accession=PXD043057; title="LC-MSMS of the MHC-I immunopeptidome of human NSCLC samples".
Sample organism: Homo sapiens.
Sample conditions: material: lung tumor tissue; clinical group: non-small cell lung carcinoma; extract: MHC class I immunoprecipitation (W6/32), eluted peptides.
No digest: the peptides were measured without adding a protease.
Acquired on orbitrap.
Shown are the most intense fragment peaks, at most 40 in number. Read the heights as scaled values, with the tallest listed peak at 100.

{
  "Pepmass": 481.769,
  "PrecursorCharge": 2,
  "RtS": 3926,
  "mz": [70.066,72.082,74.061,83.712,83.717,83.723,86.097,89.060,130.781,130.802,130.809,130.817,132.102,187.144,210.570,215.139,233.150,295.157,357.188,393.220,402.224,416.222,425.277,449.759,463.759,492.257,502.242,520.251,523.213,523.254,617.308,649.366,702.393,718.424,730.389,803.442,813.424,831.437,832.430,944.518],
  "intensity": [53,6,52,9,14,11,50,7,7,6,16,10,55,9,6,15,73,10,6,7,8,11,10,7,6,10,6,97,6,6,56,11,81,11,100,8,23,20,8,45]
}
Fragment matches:
70.066  imm. P
74.061  imm. T
86.097  imm. L/I
132.102  y1
215.139  y2-H2O
233.150  y2
357.188  b3
416.222  b7(2+)
425.277  y4-H2O
492.257  a4
502.242  b4-H2O
520.251  b4
617.308  b5
702.393  a6
730.389  b6
803.442  a7
813.424  b7-H2O
831.437  b7
Best match: ERAYPLTL (confidence 0.99)
Mods: none
Chemical formula: C44H71N11O13
Calculated mass: 961.5233 Da
Explained intensity: 76%
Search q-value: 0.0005
Observed mass: 961.523 Da
Stretches of unproven order: E1-A3